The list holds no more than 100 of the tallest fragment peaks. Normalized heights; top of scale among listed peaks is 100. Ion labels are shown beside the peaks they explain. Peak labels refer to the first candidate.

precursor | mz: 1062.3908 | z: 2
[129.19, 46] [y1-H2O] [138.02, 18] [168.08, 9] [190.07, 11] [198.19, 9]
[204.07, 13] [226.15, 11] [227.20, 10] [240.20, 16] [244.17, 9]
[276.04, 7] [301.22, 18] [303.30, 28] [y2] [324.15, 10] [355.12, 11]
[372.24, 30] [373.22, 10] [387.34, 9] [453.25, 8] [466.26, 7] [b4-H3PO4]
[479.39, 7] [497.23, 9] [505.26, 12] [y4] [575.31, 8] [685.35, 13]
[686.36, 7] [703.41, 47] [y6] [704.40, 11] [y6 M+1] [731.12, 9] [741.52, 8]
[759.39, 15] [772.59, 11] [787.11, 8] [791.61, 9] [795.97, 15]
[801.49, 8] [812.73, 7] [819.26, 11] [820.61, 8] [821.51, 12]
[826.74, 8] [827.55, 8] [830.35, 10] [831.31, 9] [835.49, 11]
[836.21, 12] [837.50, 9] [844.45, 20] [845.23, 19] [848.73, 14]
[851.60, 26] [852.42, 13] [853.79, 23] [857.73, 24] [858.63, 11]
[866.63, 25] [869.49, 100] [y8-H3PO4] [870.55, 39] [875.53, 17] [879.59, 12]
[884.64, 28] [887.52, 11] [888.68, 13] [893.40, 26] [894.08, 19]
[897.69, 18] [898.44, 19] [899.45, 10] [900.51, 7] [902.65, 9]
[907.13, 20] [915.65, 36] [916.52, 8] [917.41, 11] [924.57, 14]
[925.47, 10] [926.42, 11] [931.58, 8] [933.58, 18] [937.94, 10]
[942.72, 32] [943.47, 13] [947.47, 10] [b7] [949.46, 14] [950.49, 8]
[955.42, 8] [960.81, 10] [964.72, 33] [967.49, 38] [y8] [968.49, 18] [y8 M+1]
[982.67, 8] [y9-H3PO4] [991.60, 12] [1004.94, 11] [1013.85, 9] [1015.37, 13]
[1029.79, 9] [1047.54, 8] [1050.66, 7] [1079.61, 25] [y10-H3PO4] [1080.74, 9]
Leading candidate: T[Phospho]SS[Phospho]KESS[Phospho]PIPS[Phospho]PTSDRK, probability 0.30; else T[Phospho]S[Phospho]SKESS[Phospho]PIPS[Phospho]PTSDRK, probability 0.20; else TS[Phospho]S[Phospho]KESS[Phospho]PIPS[Phospho]PTSDRK, probability 0.15; else T[Phospho]SS[Phospho]KES[Phospho]SPIPS[Phospho]PTSDRK, probability 0.10
Too few site-determining ions to place the modification firmly.
Measured neutral mass: 2122.767 Da

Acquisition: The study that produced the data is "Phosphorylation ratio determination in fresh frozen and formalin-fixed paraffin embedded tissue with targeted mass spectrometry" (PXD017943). Sample: Homo sapiens. Experimental condition: material: fresh frozen brain tissue; clinical group: normal brain. Data acquired on Orbitrap Fusion Lumos. The fragment scans are low resolution (about ±0.5 m/z).